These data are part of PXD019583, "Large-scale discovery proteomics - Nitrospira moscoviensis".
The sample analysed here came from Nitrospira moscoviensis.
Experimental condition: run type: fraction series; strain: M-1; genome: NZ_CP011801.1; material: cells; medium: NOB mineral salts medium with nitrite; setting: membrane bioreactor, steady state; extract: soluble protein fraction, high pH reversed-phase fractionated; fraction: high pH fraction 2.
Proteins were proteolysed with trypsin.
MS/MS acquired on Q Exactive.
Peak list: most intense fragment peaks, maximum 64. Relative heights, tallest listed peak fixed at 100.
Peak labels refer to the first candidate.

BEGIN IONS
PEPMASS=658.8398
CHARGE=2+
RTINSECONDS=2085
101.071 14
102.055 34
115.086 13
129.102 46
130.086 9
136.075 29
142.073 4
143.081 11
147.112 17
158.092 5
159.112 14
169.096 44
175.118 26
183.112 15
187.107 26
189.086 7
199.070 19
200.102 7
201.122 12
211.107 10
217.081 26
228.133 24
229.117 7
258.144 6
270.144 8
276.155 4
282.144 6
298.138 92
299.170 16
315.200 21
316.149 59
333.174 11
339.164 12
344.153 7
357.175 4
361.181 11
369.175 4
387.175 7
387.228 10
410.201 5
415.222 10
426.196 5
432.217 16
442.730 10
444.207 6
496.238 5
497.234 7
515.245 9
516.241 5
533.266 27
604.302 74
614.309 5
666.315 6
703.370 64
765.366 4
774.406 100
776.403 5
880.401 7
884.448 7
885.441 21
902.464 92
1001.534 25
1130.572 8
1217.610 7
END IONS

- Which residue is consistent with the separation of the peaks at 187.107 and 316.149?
  They sit 129.042 apart, and that matches glutamate (E) (residue mass 129.043).

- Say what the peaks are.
  immonium Q (101.071), immonium E (102.055), y1-NH3+ (158.092), a2+ (159.112), b2-H2O+ (169.096), y1+ (175.118), b2+ (187.107), internal SE-CO (189.086), internal SE-H2O (199.070), internal QA (200.102), internal EV-CO (201.122), internal EV-H2O (211.107), internal SE (217.081), internal VQ (228.133), internal EV (229.117), b3-H2O+ (298.138), internal VQA (299.170), b3+ (316.149), internal EVQ-H2O (339.164), y3-NH3+ (344.153), internal EVQ (357.175), y3+ (361.181), y4+ (432.217), y9-H2O++ (442.730), internal SEVQ (444.207), y5-NH3+ (516.241), y5+ (533.266), y6+ (604.302), b6+ (614.309), y7+ (703.370), y8+ (774.406), y9-H2O+ (884.448), y9-NH3+ (885.441), y9+ (902.464), y10+ (1001.534), y11+ (1130.572), y12+ (1217.610)

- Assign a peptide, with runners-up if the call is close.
  1. VSEVQAVATAGER (prob. 99%)

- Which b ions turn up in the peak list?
  b2, b3 and b6.